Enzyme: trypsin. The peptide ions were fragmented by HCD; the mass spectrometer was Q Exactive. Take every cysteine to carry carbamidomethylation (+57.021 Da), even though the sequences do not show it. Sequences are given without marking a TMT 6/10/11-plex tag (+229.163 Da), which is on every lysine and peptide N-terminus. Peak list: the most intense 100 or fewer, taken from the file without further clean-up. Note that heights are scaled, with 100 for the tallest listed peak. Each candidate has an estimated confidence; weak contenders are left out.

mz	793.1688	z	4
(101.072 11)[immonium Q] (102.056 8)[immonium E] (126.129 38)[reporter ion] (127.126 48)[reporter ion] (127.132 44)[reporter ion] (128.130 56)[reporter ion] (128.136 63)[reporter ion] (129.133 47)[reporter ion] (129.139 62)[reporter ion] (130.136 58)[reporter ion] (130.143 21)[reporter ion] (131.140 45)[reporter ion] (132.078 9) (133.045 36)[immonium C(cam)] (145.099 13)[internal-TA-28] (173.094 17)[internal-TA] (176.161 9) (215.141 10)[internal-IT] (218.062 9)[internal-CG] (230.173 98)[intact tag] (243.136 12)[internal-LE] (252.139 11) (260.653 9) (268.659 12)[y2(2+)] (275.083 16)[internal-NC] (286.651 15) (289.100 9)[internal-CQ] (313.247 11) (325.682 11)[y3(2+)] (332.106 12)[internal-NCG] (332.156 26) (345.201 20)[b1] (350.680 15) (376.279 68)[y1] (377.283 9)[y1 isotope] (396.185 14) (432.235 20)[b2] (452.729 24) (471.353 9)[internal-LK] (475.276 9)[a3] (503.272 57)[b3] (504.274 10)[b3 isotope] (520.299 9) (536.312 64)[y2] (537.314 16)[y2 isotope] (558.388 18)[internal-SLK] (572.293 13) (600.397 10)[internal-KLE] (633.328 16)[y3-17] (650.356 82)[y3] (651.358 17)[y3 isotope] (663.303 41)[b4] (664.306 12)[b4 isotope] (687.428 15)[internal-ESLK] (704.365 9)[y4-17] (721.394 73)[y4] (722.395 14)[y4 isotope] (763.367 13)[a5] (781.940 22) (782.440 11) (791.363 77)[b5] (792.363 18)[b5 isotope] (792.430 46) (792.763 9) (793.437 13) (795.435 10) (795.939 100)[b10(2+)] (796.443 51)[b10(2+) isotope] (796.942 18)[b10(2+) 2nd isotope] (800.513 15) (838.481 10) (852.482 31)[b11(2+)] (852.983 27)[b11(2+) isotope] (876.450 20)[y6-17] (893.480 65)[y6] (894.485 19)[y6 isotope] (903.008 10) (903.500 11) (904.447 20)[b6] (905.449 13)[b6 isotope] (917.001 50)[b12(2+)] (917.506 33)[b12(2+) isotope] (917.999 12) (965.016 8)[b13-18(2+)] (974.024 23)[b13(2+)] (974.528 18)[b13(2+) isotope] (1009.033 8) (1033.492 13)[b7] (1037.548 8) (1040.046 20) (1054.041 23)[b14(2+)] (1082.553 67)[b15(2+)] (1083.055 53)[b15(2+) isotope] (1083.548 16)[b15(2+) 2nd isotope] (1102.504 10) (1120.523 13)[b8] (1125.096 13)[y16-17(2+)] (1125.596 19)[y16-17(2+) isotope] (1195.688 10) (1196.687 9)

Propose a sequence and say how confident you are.
DSACQLESLKLENCGITAANCK (confidence 99%)

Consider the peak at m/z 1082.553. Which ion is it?
The peak at m/z 1082.553 is the ion b15(2+), which here means the first 15 residues (DSACQLESLKLENCG), charge 2+.

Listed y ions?
y1, y2, y3, y4 and y6.

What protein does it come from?
Ribonuclease inhibitor (Rnh1, Q91VI7, Mus musculus), residues 191 to 212.